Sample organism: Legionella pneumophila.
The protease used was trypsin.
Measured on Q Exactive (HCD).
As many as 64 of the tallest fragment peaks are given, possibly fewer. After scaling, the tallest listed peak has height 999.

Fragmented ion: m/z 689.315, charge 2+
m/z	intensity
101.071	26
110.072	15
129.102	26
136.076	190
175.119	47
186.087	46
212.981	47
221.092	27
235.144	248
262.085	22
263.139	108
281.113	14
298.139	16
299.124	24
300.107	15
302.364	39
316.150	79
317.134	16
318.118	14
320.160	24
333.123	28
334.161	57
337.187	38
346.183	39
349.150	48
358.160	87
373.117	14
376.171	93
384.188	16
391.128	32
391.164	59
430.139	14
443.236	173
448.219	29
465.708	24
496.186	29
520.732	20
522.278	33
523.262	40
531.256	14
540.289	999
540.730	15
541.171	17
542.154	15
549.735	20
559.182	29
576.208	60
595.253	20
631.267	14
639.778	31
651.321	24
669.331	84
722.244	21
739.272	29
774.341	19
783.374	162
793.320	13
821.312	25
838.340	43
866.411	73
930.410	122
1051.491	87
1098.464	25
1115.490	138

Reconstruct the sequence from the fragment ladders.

Precursor (2+) at m/z 689.315: neutral mass 1376.615 Da.

y ions read from the C-terminal end; the starting point is water plus a proton (19.018):
y1 175.119: +156.101 = R
y3 346.183: +171.064 = a gap, perhaps G + N
y4 443.236: +97.053 = P
y5 540.289: +97.053 = P
y6 669.331: +129.042 = E
y7 783.374: +114.043 = N
y8 930.410: +147.036 = M(+15.99)
y10 1115.490: +185.080 = a gap, perhaps A + N, or G + Q
Intact peptide (MH+) less the final y ion: 262.13 = a gap, perhaps V + Y

b ladder, read from the N-terminal end, beginning with a proton (1.007):
b2 263.139: +262.132 = a gap, perhaps V + Y
b3 320.160: +57.021 = G
b4 448.219: +128.059 = Q
b5 595.253: +147.034 = M(+15.99)
b7 838.340: +243.087 = a gap, perhaps D + Q, or E + N, or G + W

That gives [262.132 Da]GQM[Oxidation]NEPP[171.064 Da]R; these steps do not settle the rest.

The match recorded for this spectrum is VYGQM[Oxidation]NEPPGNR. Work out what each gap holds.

VY weighs 262.132, for the gap of 262.132.
GN weighs 171.064, for the gap of 171.064.
Peptide mass: 1376.614 Da (calculated).

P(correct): 99%
Peak identities: 101.071: imm Q, 136.076: imm Y, 175.119: y1+, 186.087: int GQ, 221.092: int YG, 235.144: a2+, 262.085: int M[Oxidation]N, 263.139: b2+, 320.160: b3+, 333.123: int GQM[Oxidation], 346.183: y3+, 349.150: int YGQ, 373.117: int M[Oxidation]NE-H2O, 391.128: int M[Oxidation]NE, 443.236: y4+, 448.219: b4+, 465.708: y8++, 496.186: int YGQM[Oxidation], 520.732: y9-H2O++, 523.262: y5-NH3+, 531.256: b5-CH4SO+, 540.289: y5+, 549.735: y10-NH3++, 595.253: b5+, 631.267: y11-NH3++, 639.778: y11++, 651.321: y6-H2O+, 669.331: y6+, 774.341: b7-CH4SO+, 783.374: y7+, 821.312: b7-NH3+, 838.340: b7+, 866.411: y8-CH4SO+, 930.410: y8+, 1051.491: y10-CH4SO+, 1098.464: y10-NH3+, 1115.490: y10+